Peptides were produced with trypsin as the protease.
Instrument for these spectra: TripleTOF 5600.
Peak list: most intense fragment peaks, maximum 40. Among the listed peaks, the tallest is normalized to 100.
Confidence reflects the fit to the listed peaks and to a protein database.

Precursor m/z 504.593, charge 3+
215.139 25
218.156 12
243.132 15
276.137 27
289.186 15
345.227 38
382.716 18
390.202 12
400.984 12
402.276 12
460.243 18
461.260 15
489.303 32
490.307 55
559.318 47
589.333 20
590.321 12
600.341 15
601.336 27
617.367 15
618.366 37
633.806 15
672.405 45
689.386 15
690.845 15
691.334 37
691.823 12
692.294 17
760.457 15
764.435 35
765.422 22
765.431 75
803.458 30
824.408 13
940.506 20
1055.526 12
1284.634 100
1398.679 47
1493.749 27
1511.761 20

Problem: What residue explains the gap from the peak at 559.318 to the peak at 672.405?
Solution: The step is 113.087; leucine or isoleucine (L/I) has residue mass 113.084 and matches it.

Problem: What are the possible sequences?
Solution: LNTQDHMLVDAVR
Est. probability: 99%

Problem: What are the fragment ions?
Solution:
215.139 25 ?
218.156 12 ?
243.132 15 ?
276.137 27 ?
289.186 15 ?
345.227 38 y3
382.716 18 ?
390.202 12 ?
400.984 12 ?
402.276 12 ?
460.243 18 y4
461.260 15 ?
489.303 32 ?
490.307 55 ?
559.318 47 y5
589.333 20 ?
590.321 12 ?
600.341 15 ?
601.336 27 ?
617.367 15 ?
618.366 37 ?
633.806 15 y11-H2O^2
672.405 45 y6
689.386 15 ?
690.845 15 y12-H2O^2
691.334 37 y12-NH3^2
691.823 12 ?
692.294 17 b6-NH3
760.457 15 ?
764.435 35 ?
765.422 22 ?
765.431 75 ?
803.458 30 y7
824.408 13 ?
940.506 20 y8
1055.526 12 y9
1284.634 100 y11
1398.679 47 y12
1493.749 27 ?
1511.761 20 parent

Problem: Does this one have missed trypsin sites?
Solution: No missed cleavages.

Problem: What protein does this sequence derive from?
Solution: Myeloid-specific peroxidase (LOC110509901, A0A8C7V2M0), residues 593 to 605; number of other genes with the same peptide: 1.

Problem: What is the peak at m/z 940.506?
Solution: m/z 940.506 is y8: the last 8 residues (HMLVDAVR), charge 1+.

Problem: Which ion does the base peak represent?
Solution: That's y11 at m/z 1284.634, in other words the last 11 residues (TQDHMLVDAVR), charge 1+.